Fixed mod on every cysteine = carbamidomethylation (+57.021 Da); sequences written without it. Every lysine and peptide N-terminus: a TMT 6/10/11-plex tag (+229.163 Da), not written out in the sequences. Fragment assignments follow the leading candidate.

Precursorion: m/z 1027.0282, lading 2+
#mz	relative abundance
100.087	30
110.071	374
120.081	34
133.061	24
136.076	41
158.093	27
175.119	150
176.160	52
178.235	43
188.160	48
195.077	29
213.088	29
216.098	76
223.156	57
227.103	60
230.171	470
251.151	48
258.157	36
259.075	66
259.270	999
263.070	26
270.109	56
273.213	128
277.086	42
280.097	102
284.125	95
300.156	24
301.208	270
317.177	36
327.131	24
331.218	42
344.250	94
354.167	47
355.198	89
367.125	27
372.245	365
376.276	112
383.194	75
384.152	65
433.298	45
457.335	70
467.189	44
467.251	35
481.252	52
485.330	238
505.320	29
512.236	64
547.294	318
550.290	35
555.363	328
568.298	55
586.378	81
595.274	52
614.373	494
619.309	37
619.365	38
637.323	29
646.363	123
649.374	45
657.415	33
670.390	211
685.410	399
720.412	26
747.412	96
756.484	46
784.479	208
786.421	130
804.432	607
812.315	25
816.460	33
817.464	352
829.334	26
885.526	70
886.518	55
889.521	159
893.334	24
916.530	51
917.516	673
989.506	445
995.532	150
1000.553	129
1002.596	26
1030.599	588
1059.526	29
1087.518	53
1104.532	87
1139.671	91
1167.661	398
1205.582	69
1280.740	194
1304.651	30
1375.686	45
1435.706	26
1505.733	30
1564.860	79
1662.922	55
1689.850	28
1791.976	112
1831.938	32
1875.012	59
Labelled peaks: y1 at 175.12 | y5 at 619.37 | b1 at 301.21 | b2 at 372.25 | b3 at 485.33 | b4 at 614.37 | b5 at 685.41 | b6 at 784.48 | b7 at 885.53 | b8 at 1000.55 | b13 at 1505.73 | y1-NH3 at 158.09 | y2-CH4SO at 258.16 | y5-CH4SO at 555.36 | y6-CH4SO at 670.39 | y9-CH4SO at 989.51 | y10-CH4SO at 1104.53 | y11-CH4SO at 1205.58 | y12-CH4SO at 1304.65 | y13-CH4SO at 1375.69 | a1 at 273.21 | a2 at 344.25 | a3 at 457.34 | a4 at 586.38 | a5 at 657.42 | a6 at 756.48 | EAV internal at 300.16 | immonium F at 120.08 | whole tag at 230.17
Candidates, best first:
1) AALEAVTN[+0.9840]GFDDALIM[+15.9949]R, probability 0.98
Calculated mass: 2052.0400 Da | Error: +0.9 ppm | Cleavages seen: 11 of 16 | Protein: Probable N-acetyl-LL-diaminopimelate aminotransferase (dapX, P16524) | Precursor neutral mass: 2052.042 Da | Residues the ladder does not order: G9-D12, L14-M16

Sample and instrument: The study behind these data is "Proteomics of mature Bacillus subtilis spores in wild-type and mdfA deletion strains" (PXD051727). Sample source (organism): Bacillus subtilis PY79. Conditions of this sample: strain: PY79; material: mature spores; extract: high pH reversed-phase peptide fraction; fraction: 2. The proteins had been digested by trypsin. Acquisition was done on Orbitrap Fusion.